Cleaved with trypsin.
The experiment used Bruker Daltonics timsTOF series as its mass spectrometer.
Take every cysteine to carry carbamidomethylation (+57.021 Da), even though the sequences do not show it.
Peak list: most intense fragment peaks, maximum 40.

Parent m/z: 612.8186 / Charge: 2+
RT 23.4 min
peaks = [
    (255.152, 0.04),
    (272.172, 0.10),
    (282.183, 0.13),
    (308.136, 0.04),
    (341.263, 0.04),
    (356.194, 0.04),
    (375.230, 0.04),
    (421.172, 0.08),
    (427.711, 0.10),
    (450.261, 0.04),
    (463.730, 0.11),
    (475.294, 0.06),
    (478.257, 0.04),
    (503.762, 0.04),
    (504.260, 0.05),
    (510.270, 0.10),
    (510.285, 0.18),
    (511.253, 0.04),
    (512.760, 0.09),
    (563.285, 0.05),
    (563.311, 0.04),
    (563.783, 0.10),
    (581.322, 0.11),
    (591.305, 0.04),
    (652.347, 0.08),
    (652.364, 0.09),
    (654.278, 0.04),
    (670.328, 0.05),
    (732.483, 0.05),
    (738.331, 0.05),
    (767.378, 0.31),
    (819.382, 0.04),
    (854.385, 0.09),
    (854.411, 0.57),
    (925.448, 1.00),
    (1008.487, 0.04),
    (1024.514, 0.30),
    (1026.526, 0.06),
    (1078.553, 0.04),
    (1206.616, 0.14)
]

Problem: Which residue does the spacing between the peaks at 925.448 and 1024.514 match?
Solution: A gap of 99.066 fits valine (V), residue mass 99.068.

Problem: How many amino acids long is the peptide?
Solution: The peptide is 12 residues long.

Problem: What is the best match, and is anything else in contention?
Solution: VTVASDAAHTPR, 0.99

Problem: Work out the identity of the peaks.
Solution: 272.172 y2 | 282.183 b3-H2O | 356.194 y3-NH3 | 427.711 y8++ | 503.762 y10-H2O++ | 504.260 y10-H2O++ M+1 | 510.285 y4 | 512.760 y10++ | 563.285 y11++ | 563.311 y5-H2O | 581.322 y5 | 652.347 y6 | 767.378 y7 | 854.411 y8 | 925.448 y9 | 1024.514 y10